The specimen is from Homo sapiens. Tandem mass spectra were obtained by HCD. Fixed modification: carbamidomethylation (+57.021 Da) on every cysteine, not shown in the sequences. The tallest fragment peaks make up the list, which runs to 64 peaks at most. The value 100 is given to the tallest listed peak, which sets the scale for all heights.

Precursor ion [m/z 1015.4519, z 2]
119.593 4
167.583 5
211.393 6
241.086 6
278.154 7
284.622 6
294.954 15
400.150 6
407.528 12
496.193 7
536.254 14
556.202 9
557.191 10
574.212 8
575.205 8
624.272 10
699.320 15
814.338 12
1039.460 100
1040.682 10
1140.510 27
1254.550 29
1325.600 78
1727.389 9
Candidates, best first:
* STSDNSIANTPQDYSGNMK [0.90]
PTMs: none; Elemental formula: C81H128N24O35S; Theoretical neutral mass: 2028.8695 Da; Backbone bonds with an ion: 8 of 18; Protein match: Phosphatidylinositol-3-phosphate phosphatase MTMR7 (MTMR7, Q9Y216); Species: Homo sapiens; Precursor neutral mass: 2028.889 Da
Explained peaks: y2 278.154, y5 536.254, b6-H2O 574.212, b6-NH3 575.205, y6 699.320, y7 814.338, y9 1039.460, y10 1140.510, y11 1254.550, y12 1325.600